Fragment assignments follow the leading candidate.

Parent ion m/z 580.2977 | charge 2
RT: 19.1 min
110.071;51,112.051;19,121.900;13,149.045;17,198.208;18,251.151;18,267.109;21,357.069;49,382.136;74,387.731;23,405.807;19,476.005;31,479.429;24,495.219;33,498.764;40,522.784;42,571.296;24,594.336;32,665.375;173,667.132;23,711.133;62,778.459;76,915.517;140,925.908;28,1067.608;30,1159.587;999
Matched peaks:
1159.587: precursor
665.375: y5
915.517: y7
778.459: y6
382.136: b3
110.071: immonium H
522.784: y8^2
495.219: b4
594.336: y4
571.296: precursor-H2O^2
Match: DEHIAKQRY
Confidence: secure
Not ruled out: nothing close
Monoisotopic mass: 1158.5782 Da | Intensity explained: 79% | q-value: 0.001 | Protein match: Transforming growth factor beta-3 proprotein (TGFB3, P10600) | Measured neutral mass: 1158.581 Da

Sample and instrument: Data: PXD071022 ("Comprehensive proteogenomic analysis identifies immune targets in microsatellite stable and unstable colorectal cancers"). Sample: Homo sapiens. HLA class I immunopeptidomics of primary colorectal tumours was combined with matched RNA-seq. The aim was to find tumour-associated and aberrantly expressed tumour-specific antigens, and to test whether microsatellite-stable tumours are antigen poor compared with microsatellite-unstable ones. Each tumour gave one immunoprecipitation, injected twice. Recorded for this sample: material: primary tumor tissue (large intestine); clinical group: colorectal adenocarcinoma; extract: HLA class I peptides (W6/32 immunoprecipitation). Undigested sample; no protease applied. MS used: Orbitrap Ascend.